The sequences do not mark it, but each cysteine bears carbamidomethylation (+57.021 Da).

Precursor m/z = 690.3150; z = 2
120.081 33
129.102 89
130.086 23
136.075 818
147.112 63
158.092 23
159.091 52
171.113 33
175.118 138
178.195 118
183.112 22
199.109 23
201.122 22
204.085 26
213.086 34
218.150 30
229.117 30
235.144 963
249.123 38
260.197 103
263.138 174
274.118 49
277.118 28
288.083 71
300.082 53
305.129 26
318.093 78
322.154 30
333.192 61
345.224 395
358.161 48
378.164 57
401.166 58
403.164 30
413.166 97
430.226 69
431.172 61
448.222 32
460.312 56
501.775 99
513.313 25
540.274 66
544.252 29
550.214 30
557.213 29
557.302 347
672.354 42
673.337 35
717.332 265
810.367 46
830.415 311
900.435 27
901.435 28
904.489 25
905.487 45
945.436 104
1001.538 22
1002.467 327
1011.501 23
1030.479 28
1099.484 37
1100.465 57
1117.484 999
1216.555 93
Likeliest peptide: YVDGDLCPDGIR
Chance of being right: 0.99
Modifications: only the fixed ones
Formula: C58H90N16O21S
Calculated mass: 1378.6187 Da
Cleavages seen: 9 of 11
Taxon: Homo sapiens
Observed mass: 1378.615 Da
Order not fixed by the main ion series: P8-D9, G10-I11
Identified fragments: 136.08 is immonium Y | 158.09 is y1-NH3 | 171.11 is internal GI | 175.12 is y1 | 201.12 is internal DL-CO | 213.09 is internal PD | 229.12 is internal DL | 235.14 is a2 | 263.14 is b2 | 288.08 is internal DGD | 345.22 is y3 | 378.16 is b3 | 401.17 is internal DGDL | 540.27 is y5-NH3 | 550.21 is b5 | 557.30 is y5 | 717.33 is y6 | 830.42 is y7 | 945.44 is y8 | 1002.47 is y9 | 1099.48 is y10-H2O | 1100.47 is y10-NH3 | 1117.48 is y10 | 1216.56 is y11

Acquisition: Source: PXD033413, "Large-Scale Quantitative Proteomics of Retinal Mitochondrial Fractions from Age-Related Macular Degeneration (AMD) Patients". The sample was prepared from Homo sapiens. Experimental condition: material: retinal pigment epithelium, organelle-enriched fraction; clinical group: early AMD (Minnesota Grading System stage 2). Proteins were proteolysed with trypsin. For these measurements the instrument was Orbitrap Fusion Lumos.